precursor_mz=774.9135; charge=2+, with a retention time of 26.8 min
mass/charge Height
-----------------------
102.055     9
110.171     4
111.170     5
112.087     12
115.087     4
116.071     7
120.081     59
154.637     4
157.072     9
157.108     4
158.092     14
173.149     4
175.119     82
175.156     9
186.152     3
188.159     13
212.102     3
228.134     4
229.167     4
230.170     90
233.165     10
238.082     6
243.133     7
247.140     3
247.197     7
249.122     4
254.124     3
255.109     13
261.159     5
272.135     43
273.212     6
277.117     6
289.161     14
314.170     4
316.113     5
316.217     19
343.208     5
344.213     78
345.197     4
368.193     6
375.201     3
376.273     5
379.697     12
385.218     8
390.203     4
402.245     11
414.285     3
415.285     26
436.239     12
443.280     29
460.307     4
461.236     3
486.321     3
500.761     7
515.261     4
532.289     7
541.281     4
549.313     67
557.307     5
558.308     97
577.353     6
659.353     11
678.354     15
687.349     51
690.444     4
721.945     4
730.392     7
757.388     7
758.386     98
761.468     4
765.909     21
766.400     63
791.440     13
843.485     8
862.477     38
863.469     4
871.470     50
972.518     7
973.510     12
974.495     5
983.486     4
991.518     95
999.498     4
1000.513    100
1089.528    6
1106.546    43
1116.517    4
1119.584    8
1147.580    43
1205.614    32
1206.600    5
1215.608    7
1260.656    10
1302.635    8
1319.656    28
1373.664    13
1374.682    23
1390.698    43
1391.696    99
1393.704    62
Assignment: [+229.1629]-NVDEAIEFINR
Probability: 99%
Competing matches: -
Modified residues: a TMT 6/10/11-plex tag on the N-terminus
Bond coverage: 10 of 10
Neutral mass: 1547.812 Da
Order not shown by the fragments: none
Ion assignments: 102.055 Imm-E; 112.087 Imm-R-NH3; 120.081 Imm-F; 157.108 y1-H2O; 158.092 y1-NH3; 175.119 y1; 228.134 internal IN; 230.170 whole tag; 233.165 internal FI-CO; 243.133 internal IE; 249.122 internal EF-CO; 261.159 internal FI; 272.135 y2-NH3; 277.117 internal EF; 289.161 y2; 314.170 internal EAI; 316.113 internal DEA; 316.217 a1; 344.213 b1; 375.201 internal FIN; 385.218 y3-NH3; 390.203 internal IEF; 402.245 y3; 415.285 a2; 443.280 b2; 461.236 internal AIEF; 532.289 y4-NH3; 541.281 b3-NH3; 549.313 y4; 558.308 b3; 659.353 a4; 678.354 y5; 687.349 b4; 730.392 a5; 758.386 b5; 765.909 parent-H2O^2; 766.400 parent-NH3^2; 791.440 y6; 862.477 y7; 871.470 b6; 972.518 a7; 973.510 y8-H2O; 974.495 y8-NH3; 983.486 b7-NH3; 991.518 y8; 1000.513 b7; 1089.528 y9-NH3; 1106.546 y9; 1119.584 a8; 1147.580 b8; 1205.614 y10; 1260.656 b9

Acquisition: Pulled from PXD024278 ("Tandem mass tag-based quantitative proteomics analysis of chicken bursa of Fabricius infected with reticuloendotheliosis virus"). In terms of species, the sample is from Gallus gallus. Conditions of this sample: strain: specific-pathogen-free chicken; material: bursa of Fabricius; fraction: 8. Digestion of the proteins employed trypsin. Spectra were acquired by HCD fragmentation; the instrument was Q Exactive Plus.